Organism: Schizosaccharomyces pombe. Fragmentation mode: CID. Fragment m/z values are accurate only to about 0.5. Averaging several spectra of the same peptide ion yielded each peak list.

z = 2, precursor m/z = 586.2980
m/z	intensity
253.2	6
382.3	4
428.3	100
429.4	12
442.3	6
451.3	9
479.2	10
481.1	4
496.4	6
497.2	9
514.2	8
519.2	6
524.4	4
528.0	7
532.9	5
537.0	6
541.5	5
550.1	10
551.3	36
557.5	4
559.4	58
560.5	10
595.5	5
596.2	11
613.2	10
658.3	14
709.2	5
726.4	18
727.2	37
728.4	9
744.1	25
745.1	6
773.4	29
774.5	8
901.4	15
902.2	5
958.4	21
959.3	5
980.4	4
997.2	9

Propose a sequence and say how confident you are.
1) VNGQDVMPGVR, 0.99

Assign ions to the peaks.
ion	m/z
b3-H2O	253.2
y4	428.3
y4 M+1	429.4
y8-H2O²⁺	442.3
y8²⁺	451.3
b5-NH3	497.2
b5	514.2
y5	559.4
y5 M+1	560.5
b6-NH3	596.2
b6	613.2
y6	658.3
b7-NH3	727.2
y7	773.4
y7 M+1	774.5
y8	901.4
y9	958.4
y9 M+1	959.3
b10-NH3	980.4

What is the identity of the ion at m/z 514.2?
You are looking at b5 at m/z 514.2, which corresponds to the first 5 residues (VNGQD), charge 1+.

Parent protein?
Glucose-6-phosphate isomerase (pgi1, P78917), residues 118 to 128.